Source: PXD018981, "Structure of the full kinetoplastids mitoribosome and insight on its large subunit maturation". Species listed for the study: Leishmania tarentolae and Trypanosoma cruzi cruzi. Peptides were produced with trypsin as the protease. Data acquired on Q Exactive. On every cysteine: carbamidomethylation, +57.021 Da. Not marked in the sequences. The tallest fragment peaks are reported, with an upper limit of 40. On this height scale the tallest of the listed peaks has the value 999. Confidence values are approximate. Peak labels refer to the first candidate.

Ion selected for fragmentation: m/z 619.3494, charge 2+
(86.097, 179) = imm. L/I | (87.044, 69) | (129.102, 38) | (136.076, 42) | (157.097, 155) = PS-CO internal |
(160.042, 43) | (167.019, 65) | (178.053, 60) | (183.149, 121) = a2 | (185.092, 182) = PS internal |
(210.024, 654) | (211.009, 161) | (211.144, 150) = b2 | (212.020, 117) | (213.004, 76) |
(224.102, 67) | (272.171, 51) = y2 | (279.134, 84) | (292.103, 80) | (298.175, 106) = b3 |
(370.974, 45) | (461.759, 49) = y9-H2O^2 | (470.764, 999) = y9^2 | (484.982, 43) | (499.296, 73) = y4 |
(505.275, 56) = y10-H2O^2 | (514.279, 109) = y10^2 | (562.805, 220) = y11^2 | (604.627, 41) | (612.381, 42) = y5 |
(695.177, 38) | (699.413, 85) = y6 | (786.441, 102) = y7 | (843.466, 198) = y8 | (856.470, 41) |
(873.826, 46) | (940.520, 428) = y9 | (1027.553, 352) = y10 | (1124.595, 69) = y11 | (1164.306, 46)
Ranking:
* IPSPGSSLLNPR | 99%
Precursor error: +1.3 ppm
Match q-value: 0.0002
Observed mass: 1236.684 Da
Order not fixed by the main ion series: L9-N10, P11-R12